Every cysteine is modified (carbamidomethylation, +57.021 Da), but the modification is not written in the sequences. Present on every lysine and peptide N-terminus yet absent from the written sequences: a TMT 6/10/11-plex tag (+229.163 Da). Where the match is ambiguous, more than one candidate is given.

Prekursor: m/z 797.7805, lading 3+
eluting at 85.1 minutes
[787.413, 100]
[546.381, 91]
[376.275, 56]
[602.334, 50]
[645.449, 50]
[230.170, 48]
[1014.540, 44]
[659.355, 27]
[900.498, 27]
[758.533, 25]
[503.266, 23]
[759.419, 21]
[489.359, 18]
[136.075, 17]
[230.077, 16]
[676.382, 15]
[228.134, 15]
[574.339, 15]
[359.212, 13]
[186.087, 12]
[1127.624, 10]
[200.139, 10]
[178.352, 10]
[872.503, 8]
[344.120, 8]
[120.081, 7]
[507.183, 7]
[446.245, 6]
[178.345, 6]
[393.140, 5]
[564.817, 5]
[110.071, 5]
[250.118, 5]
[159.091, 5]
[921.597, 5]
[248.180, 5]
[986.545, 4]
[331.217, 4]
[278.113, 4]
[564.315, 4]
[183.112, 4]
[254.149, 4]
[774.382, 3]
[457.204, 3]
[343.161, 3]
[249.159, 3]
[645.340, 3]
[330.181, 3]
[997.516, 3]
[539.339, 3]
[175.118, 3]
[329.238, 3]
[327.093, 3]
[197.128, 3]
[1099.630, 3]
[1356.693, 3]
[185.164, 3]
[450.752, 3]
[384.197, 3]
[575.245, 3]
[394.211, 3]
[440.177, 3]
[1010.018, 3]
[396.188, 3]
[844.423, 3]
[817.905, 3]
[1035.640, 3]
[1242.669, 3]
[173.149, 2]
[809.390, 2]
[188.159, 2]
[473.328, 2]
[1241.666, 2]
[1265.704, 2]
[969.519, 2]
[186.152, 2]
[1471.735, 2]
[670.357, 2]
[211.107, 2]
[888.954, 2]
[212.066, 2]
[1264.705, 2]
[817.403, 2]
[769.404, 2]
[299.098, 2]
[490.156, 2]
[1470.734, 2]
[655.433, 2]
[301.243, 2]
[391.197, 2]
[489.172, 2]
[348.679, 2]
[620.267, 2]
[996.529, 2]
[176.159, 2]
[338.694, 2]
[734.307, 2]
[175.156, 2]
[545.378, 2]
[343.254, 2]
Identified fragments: y1 = 376.275 | y2 = 489.359 | y3 = 546.381 | y4 = 645.449 | y5 = 758.533 | y6 = 921.597 | y7 = 1035.640 | y9 = 1264.705 | b1 = 359.212 | b2 = 446.245 | b3 = 503.266 | b4 = 602.334 | b5 = 659.355 | b6 = 787.413 | b7 = 900.498 | b8 = 1014.540 | b9 = 1127.624 | b10 = 1241.666 | b11 = 1356.693 | b12 = 1470.734 | b6-H2O = 769.404 | b8-H2O = 996.529 | b8-NH3 = 997.516 | a1 = 331.217 | a4 = 574.339 | a6 = 759.419 | a7 = 872.503 | a8 = 986.545 | a9 = 1099.630 | internal-GQ = 186.087 | internal-IN-CO = 200.139 | internal-IN = 228.134 | internal-ND = 230.077 | internal-NY-CO = 250.118 | internal-NY = 278.113 | internal-IND = 343.161 | internal-NDN = 344.120 | internal-NYL = 391.197 | internal-DNY = 393.140 | internal-NIND = 457.204 | internal-NDNY = 507.183 | Y immonium = 136.075 | cleaved tag = 230.170 | b10 iso1 = 1242.669 | y9 iso1 = 1265.704 | b12 iso1 = 1471.735
Candidate: ESGVGQININDNYLVGLK (0.99)
Modified residues: only the fixed ones | Species: Homo sapiens | Precursor neutral mass: 2390.320 Da | Order not fixed by the main ion series: none

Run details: Species listed for the study: Homo sapiens and Mus musculus. Sample details: material: patient-derived xenograft tumor; clinical group: ER-positive breast cancer; fraction: 05. Proteolytic enzyme: trypsin. Fragmentation: HCD; instrument: LTQ Orbitrap.